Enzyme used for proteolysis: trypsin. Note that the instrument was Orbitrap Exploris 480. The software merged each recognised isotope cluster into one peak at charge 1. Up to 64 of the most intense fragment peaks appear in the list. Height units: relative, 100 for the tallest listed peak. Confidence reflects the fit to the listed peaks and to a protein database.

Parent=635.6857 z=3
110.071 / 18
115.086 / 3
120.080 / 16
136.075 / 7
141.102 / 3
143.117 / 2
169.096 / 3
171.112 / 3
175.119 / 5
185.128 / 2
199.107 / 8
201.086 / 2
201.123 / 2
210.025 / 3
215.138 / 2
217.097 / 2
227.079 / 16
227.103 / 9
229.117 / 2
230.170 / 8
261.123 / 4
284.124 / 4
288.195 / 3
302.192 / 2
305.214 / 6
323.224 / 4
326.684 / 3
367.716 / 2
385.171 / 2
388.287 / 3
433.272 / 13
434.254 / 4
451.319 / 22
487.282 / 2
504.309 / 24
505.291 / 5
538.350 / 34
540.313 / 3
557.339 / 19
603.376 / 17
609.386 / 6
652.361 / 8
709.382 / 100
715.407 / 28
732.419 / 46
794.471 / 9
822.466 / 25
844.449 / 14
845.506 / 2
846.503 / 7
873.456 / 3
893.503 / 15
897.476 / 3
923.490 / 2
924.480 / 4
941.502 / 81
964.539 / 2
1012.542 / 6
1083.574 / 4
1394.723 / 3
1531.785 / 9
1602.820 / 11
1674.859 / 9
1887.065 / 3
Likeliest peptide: [TMTpro]-EAFGLAAPEGTPALTR (confidence 0.99)
Modified residues: a TMTpro tag on the N-terminus | Formula: C79[13C]7H138N20[15N]2O26 | Theoretical neutral mass: 1904.0328 Da | Precursor mass error: +1.3 ppm | Share of listed intensity explained: 57% | Bond coverage: 11 of 15
Assigned peaks:
- b4, 709.382
- y9, 941.502
- y7, 715.407
- b5, 822.466
- y5, 557.339
- imm(F), 120.080
- b6, 893.503
- y8, 844.449
- a5, 794.471
- internal PE, 227.103
- b3, 652.361
- internal TP, 199.107
- y10, 1012.542
- cleaved tag, 305.214
- b2, 505.291
- y1, 175.119
- b1, 434.254
- internal PEG, 284.124
- y9-NH3, 924.480
- y11, 1083.574
- y5-NH3, 540.313
- internal AP, 169.096
- internal AP-CO, 141.102
- internal GL, 171.112
- b2-H2O, 487.282
- b7, 964.539
- internal LT, 215.138
- internal GL-CO, 143.117
- y9-H2O, 923.490
- internal PEGT, 385.171
- internal LA, 185.128